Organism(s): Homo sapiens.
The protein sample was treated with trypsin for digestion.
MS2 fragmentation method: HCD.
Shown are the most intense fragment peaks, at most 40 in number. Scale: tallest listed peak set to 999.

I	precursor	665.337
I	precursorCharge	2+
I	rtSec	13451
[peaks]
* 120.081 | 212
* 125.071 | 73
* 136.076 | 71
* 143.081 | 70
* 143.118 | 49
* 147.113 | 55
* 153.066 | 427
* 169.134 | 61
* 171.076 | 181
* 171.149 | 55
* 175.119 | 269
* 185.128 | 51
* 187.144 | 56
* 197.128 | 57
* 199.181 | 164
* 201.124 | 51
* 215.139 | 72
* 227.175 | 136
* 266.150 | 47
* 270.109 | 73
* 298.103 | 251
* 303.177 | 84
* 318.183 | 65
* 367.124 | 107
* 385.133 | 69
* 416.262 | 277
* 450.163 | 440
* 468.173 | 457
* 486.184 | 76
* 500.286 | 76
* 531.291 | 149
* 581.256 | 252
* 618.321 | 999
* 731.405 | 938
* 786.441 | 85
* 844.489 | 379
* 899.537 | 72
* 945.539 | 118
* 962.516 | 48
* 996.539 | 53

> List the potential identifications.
{"[Gln->pyro-Glu]-QDASTLISDLQR": 0.99}

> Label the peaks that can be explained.
  175.119 y1
  303.177 y2
  416.262 y3
  531.291 y4
  618.321 y5
  731.405 y6
  844.489 y7
  945.539 y8
  298.103 b3
  385.133 b4
  486.184 b5
  367.124 b4-H2O
  468.173 b5-H2O
  581.256 b6-H2O
  270.109 a3
  187.144 int(TL-CO)
  197.128 int(TL-H2O)
  199.181 int(LI-CO)
  201.124 int(IS)
  215.139 int(TL)
  227.175 int(LI)

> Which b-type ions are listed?
b3, b4 and b5.